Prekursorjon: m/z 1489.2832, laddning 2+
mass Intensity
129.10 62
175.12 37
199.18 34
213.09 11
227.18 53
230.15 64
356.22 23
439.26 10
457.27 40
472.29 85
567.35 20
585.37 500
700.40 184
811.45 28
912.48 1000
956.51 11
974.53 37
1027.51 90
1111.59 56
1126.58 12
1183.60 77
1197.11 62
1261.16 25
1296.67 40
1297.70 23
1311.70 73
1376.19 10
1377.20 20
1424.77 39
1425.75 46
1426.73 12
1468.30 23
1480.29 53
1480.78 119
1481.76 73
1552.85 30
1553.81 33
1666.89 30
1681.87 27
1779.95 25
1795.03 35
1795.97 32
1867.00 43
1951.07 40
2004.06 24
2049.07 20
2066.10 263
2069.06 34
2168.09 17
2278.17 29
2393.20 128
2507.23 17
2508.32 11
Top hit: LLETKPEYHSLLQELGVDPDDLPVTR
Reliability: 99%
Alternative assignments: n/a
Calculated mass: 2976.5444 Da
Mass error: +2.5 ppm
Share of listed intensity explained: 90%
From protein: KICSTOR complex protein ITFG2 (ITFG2, Q969R8)
Protein positions: 397-422
Precursor neutral mass: 2976.552 Da
Stretches of unproven order: K5-E7, P19-D20, P23-T25
Fragment assignments: 175.12 y1 | 199.18 a2 | 213.09 DP internal | 227.18 b2 | 230.15 TK internal | 356.22 b3 | 439.26 b4-H2O | 457.27 b4 | 472.29 y4 | 567.35 b5-H2O | 585.37 y5 | 700.40 y6 | 811.45 b7 | 912.48 y8 | 956.51 b8-H2O | 974.53 b8 | 1027.51 y9 | 1111.59 b9 | 1126.58 y10 | 1183.60 y11 | 1197.11 b21^2 | 1261.16 y22^2 | 1296.67 y12 | 1311.70 b11 | 1376.19 y24^2 | 1424.77 b12 | 1480.29 p-H2O^2 | 1480.78 p-NH3^2 | 1552.85 b13 | 1553.81 y14 | 1666.89 y15 | 1681.87 b14 | 1779.95 y16 | 1867.00 y17 | 1951.07 b17 | 2004.06 y18 | 2049.07 b18-NH3 | 2066.10 b18 | 2278.17 b20 | 2393.20 b21

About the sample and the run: The sample was prepared from Homo sapiens. Proteolysis: trypsin. Fragmentation used: HCD.